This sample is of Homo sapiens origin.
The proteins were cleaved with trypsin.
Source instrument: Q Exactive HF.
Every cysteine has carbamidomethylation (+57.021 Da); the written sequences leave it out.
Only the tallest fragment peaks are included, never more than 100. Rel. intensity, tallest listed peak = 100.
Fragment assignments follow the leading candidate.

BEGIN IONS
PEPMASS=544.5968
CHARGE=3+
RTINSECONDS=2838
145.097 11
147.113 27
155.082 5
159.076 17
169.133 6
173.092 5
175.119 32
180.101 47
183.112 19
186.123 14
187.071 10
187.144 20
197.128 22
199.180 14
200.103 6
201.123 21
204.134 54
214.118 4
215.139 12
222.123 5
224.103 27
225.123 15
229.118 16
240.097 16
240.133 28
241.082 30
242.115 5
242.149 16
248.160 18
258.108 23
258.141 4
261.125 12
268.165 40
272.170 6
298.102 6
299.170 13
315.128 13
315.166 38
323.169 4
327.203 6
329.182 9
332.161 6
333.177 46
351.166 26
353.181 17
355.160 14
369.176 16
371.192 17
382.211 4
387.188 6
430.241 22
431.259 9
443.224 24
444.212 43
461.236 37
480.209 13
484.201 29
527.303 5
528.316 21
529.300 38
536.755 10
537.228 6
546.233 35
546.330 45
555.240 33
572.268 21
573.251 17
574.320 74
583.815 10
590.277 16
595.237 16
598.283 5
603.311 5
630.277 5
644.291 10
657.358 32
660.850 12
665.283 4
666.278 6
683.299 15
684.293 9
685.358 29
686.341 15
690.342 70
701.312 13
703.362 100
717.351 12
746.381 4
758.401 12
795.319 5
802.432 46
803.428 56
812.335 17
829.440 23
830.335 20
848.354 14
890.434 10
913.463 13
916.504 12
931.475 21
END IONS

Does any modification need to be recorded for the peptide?
Modifications to report: none.

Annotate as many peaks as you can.
- 147.113: y1
- 186.123: y2-H2O
- 204.134: y2
- 240.133: b2-H2O
- 315.128: int. DAQ
- 315.166: y3-H2O
- 333.177: y3
- 353.181: int. ELQ-H2O
- 369.176: b3-H2O
- 371.192: int. ELQ
- 387.188: b3
- 443.224: y4-H2O
- 444.212: y4-NH3
- 461.236: y4
- 484.201: b4-H2O
- 555.240: b5-H2O
- 573.251: b5
- 574.320: y5
- 683.299: b6-H2O
- 685.358: y6-H2O
- 686.341: y6-NH3
- 701.312: b6
- 703.362: y6
- 802.432: y7
- 812.335: b7-H2O
- 913.463: y8-H2O
- 931.475: y8

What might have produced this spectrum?
EKEDAQEVELQEGK (0.99)

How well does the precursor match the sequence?
The calculated value is m/z 544.5968, and the resulting error is 0.0 ppm.

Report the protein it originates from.
A-kinase anchor protein 12 (AKAP12, Q02952), residues 1737 to 1750.